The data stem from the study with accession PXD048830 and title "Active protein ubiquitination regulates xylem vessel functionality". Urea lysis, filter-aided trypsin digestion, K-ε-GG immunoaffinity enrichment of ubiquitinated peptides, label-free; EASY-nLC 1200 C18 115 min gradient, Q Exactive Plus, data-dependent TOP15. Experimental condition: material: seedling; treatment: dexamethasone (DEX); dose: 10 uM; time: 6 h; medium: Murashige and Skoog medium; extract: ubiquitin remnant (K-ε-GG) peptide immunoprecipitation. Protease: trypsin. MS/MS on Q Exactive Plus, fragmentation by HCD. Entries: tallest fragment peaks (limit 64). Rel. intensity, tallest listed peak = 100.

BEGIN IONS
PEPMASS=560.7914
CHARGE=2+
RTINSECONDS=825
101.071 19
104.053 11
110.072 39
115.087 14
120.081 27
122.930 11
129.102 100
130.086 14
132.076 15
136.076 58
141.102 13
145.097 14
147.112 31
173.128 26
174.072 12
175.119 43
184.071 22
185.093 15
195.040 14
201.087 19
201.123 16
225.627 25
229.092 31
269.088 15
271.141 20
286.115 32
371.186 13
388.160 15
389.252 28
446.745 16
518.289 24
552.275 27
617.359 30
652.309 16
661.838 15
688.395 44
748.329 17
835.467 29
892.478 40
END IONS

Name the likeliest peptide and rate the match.
NNGFAVEK(+114.04)K, 0.99

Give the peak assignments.
120.081 = imm F | 129.102 = y1-18 | 130.086 = y1-17 | 147.112 = y1 | 229.092 = b2 | 269.088 = b3-17 | 286.115 = b3 | 389.252 = y2 | 446.745 = y7(2+) | 518.289 = y3 | 552.275 = precursor-17(2+) | 617.359 = y4 | 688.395 = y5 | 835.467 = y6 | 892.478 = y7

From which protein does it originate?
Uncharacterized protein At2g34160 (At2g34160, O22969), residues 70 to 78; it is shared, with other genes numbering 3.

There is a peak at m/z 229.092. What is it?
m/z 229.092: b2, the first 2 residues (NN), charge 1+.